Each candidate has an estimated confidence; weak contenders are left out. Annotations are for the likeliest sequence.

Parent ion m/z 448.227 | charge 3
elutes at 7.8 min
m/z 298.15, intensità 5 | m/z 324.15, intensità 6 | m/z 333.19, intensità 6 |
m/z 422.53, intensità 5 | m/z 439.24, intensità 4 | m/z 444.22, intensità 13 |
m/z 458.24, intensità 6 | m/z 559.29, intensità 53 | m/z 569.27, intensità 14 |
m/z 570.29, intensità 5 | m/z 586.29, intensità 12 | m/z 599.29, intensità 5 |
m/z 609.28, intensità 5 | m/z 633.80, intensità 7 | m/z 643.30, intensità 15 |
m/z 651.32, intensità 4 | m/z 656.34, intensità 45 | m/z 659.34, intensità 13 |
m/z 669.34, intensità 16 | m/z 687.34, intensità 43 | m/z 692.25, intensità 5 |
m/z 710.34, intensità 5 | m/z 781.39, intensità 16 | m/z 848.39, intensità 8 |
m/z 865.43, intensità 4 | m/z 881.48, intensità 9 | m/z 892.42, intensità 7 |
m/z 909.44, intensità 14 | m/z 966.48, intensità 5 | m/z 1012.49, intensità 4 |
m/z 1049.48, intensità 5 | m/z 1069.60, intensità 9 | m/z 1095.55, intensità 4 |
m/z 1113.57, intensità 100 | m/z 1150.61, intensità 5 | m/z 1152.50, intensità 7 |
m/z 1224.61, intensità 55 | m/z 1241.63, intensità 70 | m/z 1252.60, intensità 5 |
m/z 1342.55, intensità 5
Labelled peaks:
mz,ion
333.19,y2+
439.24,b4-H2O+
444.22,y3-H2O+
458.24,internal-ARET
559.29,y4+
569.27,b5-NH3+
586.29,b5+
656.34,y5+
659.34,a6+
669.34,b6-H2O+
687.34,b6+
1095.55,y9-H2O+
1113.57,y9+
1224.61,y10-NH3+
1241.63,y10+
Match: TQARETPPEWK - 0.99
Calculated mass: 1341.6677 Da; Explained intensity: 73%; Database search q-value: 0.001; Measured neutral mass: 1341.659 Da; Order not fixed by the main ion series: A3-E5, P8-E9, W10-K11

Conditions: The sample was sourced from Sus scrofa domesticus. Recorded for this sample: material: wound fluid from dressing; time: 24 hours post infection (day 1); extract: endogenous peptides (30 kDa filtrate). Enzymatic digestion was performed using trypsin. Note that the instrument was timsTOF HT.